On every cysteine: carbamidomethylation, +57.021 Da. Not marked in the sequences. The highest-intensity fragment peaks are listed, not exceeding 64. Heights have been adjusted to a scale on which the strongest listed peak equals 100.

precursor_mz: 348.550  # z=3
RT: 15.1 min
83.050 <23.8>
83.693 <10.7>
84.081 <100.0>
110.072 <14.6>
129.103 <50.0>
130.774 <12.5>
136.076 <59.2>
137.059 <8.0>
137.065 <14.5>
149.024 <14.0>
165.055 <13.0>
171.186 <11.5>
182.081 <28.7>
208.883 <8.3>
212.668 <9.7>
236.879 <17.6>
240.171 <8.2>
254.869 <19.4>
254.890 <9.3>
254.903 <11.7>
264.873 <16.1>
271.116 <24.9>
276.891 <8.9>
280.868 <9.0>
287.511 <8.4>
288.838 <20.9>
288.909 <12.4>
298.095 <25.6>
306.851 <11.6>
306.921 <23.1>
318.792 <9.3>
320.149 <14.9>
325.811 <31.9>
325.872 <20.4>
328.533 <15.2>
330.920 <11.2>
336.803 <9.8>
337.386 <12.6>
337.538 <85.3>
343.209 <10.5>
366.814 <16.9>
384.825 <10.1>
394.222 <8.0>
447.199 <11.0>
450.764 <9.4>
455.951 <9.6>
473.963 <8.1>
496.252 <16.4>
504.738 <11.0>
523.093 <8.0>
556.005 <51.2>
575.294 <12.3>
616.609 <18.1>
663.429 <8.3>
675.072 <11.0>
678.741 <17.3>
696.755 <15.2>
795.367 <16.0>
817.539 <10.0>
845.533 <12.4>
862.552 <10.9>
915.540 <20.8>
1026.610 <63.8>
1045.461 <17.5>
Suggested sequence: KKLVKGHAY - 0.55; KKHRRRY - 0.45
Another sequence also explains some of the peaks.
Measured neutral mass: 1042.628 Da
Peak identities (top candidate): {"Imm-K-NH3": 84.081, "Imm-H": 110.072, "b2++": 129.103, "Imm-Y": 136.076, "y1+": 182.081, "b2-NH3+": 240.171, "y7++": 394.222, "y4+": 447.199, "y5+": 575.294, "b8-NH3+": 845.533, "b8+": 862.552, "y8+": 915.540}

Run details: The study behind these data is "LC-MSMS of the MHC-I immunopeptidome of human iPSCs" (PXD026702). Taxonomy: Homo sapiens. Peptides analyzed as is, no protease digest. Spectrometer: Q Exactive HF.